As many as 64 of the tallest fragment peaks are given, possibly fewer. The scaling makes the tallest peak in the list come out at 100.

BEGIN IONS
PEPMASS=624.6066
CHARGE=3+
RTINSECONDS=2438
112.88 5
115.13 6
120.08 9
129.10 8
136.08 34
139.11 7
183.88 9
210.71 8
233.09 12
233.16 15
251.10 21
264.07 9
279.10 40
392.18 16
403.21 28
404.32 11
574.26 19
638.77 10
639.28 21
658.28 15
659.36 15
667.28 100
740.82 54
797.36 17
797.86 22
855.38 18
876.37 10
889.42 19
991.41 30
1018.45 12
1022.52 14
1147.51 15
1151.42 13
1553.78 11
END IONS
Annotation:
403.21  y5
659.36  y7 +QK
889.42  y9 +DD
1018.45  y10 +E
1147.51  y11 +E
574.26  y11++
638.77  y12++ +E
667.28  y13++ +G
740.82  y14++ +F
797.36  y15++ +L
279.10  b2 +YD
392.18  b3 +L
658.28  y13-H2O++
251.10  a2
120.08  imm(F)
136.08  imm(Y)
797.86  y15++ iso1
First choice: YDLFGEEEDDQKGGGGR - 99%
PTMs: none; Theoretical neutral mass: 1870.7969 Da; Share of listed intensity explained: 68%; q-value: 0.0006; Protein match: DnaJ homolog subfamily C member 10 (A0A0K2TNM8); Residues the ladder does not order: Y1-D2, Q11-K12, G13-R17

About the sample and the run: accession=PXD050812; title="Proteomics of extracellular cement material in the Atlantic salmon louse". The sample under study is from Lepeophtheirus salmonis. Experimental condition: material: cement (egg string material); time: adult female; extract: SDS-PAGE gel band at 100 kDa. Proteins were digested with trypsin. Peptides were fragmented with HCD and the spectra were recorded on Orbitrap Eclipse.